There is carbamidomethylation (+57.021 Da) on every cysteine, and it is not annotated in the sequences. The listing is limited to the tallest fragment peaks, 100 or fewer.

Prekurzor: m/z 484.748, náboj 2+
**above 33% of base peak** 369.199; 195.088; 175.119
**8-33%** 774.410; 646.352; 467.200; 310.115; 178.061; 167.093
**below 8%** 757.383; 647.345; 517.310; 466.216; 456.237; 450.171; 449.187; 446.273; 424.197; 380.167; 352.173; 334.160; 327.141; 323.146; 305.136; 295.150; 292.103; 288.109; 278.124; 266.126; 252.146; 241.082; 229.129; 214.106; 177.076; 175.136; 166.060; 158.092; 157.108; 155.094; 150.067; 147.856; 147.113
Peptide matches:
  GHQEASLAR	secure, 99%
PTMs: none; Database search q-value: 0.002; Residues the ladder does not order: S6-A8
Identified fragments: 175.12 y1; 195.09 b2; 774.41 y7; 167.09 a2; 646.35 y6; 517.31 y5; 323.15 b3; 295.15 a3; 158.09 y1-NH3; 757.38 y7-NH3; 446.27 y4; 305.14 b3-H2O; 456.24 y8++; 157.11 y1-H2O; 177.08 b2-H2O; 229.13 y2-NH3; 266.13 internal HQ

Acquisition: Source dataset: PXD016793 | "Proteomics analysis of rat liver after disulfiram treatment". In terms of species, the sample is from Rattus norvegicus. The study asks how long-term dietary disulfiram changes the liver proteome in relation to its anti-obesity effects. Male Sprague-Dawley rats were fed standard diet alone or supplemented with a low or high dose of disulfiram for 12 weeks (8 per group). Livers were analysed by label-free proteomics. Conditions of this sample: strain: Sprague-Dawley; material: liver; treatment: disulfiram; dose: 100 mg/kg body weight; medium: standard diet; time: 12 weeks. Digest: trypsin. Spectra from Q Exactive, fragmentation method HCD.